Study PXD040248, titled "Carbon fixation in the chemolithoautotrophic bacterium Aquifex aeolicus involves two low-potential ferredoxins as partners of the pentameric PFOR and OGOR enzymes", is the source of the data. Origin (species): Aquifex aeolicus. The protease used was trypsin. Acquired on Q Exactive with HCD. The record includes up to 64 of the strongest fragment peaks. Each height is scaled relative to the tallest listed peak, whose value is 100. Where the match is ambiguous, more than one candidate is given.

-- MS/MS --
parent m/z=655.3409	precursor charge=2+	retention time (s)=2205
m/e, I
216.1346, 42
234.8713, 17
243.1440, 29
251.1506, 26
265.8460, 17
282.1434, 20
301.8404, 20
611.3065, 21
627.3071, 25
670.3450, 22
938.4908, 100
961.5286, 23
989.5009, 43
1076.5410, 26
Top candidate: NKEPTLPPEER, fairly confident
Mods: none | Formula: C56H92N16O20 | Monoisotopic mass: 1308.6674 Da | Bond coverage: 3 of 10 | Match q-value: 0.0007 | Protein: Glutamate synthase small subunit gltD (gltD, O67845) | Residues: 11-21 | Precursor neutral mass: 1308.667 Da | Residues the ladder does not order: N1-K2, P4-L6, P7-R11
Annotated peaks: 627.3071 (y5) | 938.4908 (y8 +PTL) | 243.1440 (b2 +NK) | 989.5009 (b9-NH3)